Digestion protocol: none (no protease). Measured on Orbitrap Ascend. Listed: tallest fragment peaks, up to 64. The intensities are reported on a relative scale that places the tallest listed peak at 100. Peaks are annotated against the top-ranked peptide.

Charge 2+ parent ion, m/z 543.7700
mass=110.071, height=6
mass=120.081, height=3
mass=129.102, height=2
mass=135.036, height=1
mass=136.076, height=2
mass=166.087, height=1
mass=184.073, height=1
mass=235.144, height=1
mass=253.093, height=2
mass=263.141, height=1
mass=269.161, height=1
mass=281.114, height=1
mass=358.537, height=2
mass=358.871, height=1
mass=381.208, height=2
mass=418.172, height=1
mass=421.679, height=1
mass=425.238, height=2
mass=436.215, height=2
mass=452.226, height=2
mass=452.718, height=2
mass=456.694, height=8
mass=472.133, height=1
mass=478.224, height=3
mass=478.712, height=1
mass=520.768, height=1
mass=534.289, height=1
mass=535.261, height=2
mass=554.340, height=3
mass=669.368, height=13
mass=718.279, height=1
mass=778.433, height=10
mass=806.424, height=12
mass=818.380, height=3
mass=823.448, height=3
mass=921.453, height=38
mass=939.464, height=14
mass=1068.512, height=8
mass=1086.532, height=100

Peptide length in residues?
The peptide is 9 residues long.

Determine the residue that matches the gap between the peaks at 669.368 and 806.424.
A gap of 137.056 fits histidine (H), residue mass 137.059.

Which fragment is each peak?
m/z 166.087: y1 +F
m/z 281.114: y2 +D
m/z 418.172: y3 +H
m/z 718.279: y6 +GQD
m/z 554.340: b5
m/z 669.368: b6 +D
m/z 806.424: b7 +H
m/z 921.453: b8 +D
m/z 269.161: b5-17^2+
m/z 452.226: b8-18^2+
m/z 452.718: b8-17^2+
m/z 778.433: a7
m/z 535.261: prec-17^2+
m/z 1086.532: prec
m/z 110.071: H immonium
m/z 120.081: F immonium

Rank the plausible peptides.
RVIGQDHDF [very high]

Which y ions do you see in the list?
y1, y2, y3 and y6.

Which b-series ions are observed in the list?
b5, b6, b7 and b8.

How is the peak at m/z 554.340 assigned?
Peak m/z 554.340 -> b5: the first 5 residues (RVIGQ), charge 1+.